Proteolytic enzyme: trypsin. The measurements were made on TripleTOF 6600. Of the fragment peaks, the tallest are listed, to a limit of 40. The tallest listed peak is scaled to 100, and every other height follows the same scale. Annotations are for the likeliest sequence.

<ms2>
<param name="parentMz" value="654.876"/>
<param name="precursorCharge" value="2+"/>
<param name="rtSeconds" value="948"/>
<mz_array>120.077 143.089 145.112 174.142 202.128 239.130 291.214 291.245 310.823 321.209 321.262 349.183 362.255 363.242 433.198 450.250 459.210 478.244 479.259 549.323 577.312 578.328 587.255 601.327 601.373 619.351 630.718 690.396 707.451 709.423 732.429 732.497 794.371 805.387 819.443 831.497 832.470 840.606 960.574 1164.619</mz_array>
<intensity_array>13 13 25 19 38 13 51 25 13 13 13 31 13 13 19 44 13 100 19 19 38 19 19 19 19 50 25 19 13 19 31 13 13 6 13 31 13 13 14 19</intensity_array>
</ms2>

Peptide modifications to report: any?
Yes, this peptide carries an iTRAQ 4-plex tag on the N-terminus and an iTRAQ 4-plex tag on K9.

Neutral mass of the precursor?
1307.737 Da, where the mass equals 2 times (m/z − 1.00728).

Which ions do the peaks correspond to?
b3 (478.24), y1 (291.21), y4 (619.35), a3 (450.25), b1 (202.13), b4 (577.31), y5 (732.43), y6 (831.50), b5 (690.40), a2 (321.21), y2 (362.26), b6 (819.44)

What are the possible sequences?
(itraq4)-GFEVIEQAK(itraq4), 99%

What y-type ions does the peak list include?
y1, y2, y4, y5 and y6.